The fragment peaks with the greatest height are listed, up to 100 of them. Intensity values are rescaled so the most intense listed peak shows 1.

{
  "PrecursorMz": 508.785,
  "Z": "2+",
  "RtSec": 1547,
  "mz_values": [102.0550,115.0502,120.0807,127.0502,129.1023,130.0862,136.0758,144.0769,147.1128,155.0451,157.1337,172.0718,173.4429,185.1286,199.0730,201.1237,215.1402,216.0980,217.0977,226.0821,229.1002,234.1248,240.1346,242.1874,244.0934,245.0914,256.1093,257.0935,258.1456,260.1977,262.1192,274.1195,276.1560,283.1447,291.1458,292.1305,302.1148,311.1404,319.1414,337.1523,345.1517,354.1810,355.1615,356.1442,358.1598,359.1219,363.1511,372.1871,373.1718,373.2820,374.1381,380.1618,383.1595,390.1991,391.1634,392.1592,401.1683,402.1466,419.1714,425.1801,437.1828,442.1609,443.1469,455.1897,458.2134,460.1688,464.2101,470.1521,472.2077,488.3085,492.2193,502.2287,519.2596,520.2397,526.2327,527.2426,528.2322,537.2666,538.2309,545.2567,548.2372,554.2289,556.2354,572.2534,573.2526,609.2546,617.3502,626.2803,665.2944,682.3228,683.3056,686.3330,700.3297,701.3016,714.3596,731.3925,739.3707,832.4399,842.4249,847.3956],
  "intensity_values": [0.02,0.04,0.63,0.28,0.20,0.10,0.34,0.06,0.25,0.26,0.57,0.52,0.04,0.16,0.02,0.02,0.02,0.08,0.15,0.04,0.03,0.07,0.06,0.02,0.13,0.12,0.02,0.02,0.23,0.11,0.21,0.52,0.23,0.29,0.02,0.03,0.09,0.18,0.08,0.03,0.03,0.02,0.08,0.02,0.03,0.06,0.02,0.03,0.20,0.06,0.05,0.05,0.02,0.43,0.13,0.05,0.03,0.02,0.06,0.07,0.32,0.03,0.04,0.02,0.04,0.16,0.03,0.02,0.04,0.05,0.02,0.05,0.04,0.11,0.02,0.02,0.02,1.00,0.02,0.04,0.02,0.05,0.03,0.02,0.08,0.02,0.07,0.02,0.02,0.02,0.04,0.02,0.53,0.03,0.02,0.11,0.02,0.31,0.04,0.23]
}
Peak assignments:
- y1, 147.11
- y2, 260.20
- y3, 373.28
- y4, 488.31
- y5, 617.35
- y6, 731.39
- y7, 832.44
- b2, 185.13
- y1-18, 129.10
- y1-17, 130.09
- y2-18, 242.19
- b6-18, 626.28
- a2, 157.13
- immonium E, 102.06
Interpretation: ALTNEDILK
Estimated confidence: confident
PTMs: none; Intensity explained: 18%; Bond coverage: 7 of 8; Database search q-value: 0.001; Protein match: Recombination factor protein RarA (HMPREF0397_0137, D5RAA2); Species: Fusobacterium nucleatum; Observed mass: 1015.555 Da; Stretches of unproven order: A1-L2
Probably co-isolated: GNFYFNEK/2 at m/z 509.74, with b2 172.07, y2 276.16, b3 319.14, y3 390.20, y4 537.27, y5 700.33, y6 847.40

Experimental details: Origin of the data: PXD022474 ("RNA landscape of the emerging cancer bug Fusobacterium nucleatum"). Sample species: Fusobacterium nucleatum subsp. nucleatum ATCC 23726. Proteins alkylated, acetone precipitated and trypsin digested; peptides desalted and analysed by nano LC-MS/MS on an Orbitrap Fusion with PicoView ion source. Conditions of this sample: strain: ATCC 23726. The enzyme used for digestion was trypsin. Spectra were recorded on Orbitrap Fusion using HCD fragmentation.